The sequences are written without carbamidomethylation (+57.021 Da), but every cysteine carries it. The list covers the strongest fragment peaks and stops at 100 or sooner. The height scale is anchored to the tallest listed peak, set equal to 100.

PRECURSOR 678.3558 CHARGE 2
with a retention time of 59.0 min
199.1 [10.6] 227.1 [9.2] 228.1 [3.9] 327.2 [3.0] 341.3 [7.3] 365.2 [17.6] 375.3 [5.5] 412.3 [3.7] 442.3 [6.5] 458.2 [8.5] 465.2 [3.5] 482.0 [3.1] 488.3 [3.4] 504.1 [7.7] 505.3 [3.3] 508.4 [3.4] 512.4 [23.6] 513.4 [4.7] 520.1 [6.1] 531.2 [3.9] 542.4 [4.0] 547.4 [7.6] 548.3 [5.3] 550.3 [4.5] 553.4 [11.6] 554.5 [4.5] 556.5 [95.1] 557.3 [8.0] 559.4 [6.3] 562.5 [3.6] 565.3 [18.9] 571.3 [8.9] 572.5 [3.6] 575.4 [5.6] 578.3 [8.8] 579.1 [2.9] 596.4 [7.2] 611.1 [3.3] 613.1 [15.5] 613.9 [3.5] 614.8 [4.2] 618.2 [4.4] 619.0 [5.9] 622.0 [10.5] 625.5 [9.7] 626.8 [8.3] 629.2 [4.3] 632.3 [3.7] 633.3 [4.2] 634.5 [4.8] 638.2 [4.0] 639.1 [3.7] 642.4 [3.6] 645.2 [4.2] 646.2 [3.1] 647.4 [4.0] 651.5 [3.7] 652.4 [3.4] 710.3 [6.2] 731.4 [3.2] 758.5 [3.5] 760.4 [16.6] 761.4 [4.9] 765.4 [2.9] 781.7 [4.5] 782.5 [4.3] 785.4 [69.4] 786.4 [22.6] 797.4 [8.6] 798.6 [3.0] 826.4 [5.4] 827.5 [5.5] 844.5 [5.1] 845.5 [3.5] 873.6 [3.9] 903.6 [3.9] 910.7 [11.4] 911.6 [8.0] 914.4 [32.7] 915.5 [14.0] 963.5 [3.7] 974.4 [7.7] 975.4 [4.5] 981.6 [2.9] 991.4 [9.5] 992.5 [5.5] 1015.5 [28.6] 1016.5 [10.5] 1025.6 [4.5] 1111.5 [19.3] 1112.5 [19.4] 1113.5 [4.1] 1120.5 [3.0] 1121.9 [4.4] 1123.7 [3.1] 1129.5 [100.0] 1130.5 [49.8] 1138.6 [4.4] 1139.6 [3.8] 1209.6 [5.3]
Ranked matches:
  LINTECLFFAK (prob. 99%)
Modifications: only the fixed ones; Theoretical neutral mass: 1354.6955 Da; Bonds covered: 10 of 10; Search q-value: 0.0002; Source protein: T-complex protein 1 subunit eta (TCDM_00106, V5C2S4); Location: 165-175; Protein's organism: Trypanosoma cruzi; Neutral mass: 1354.697 Da; Order not shown by the fragments: none
Peak labels: 199.1 a2, 227.1 b2, 341.3 b3, 365.2 y3, 442.3 b4, 458.2 y7^2, 512.4 y4, 513.4 y4 M+1, 556.5 y9-18^2, 565.3 y9^2, 571.3 b5, 572.5 b5 M+1, 622.0 y10^2, 625.5 y5, 731.4 b6, 785.4 y6, 786.4 y6 M+1, 826.4 b7-18, 844.5 b7, 845.5 b7 M+1, 914.4 y7, 915.5 y7 M+1, 963.5 a8, 974.4 b8-17, 975.4 b8-17 M+1, 991.4 b8, 992.5 b8 M+1, 1015.5 y8, 1016.5 y8 M+1, 1111.5 y9-18, 1112.5 y9-17, 1113.5 y9-17 M+1, 1120.5 b9-18, 1129.5 y9, 1130.5 y9 M+1, 1138.6 b9, 1139.6 b9 M+1, 1209.6 b10

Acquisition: The sample derives from Trypanosoma cruzi Dm28c. Protein cleavage by trypsin. MS used: LTQ Orbitrap XL ETD. Expect fragment mass errors of up to 0.5 m/z.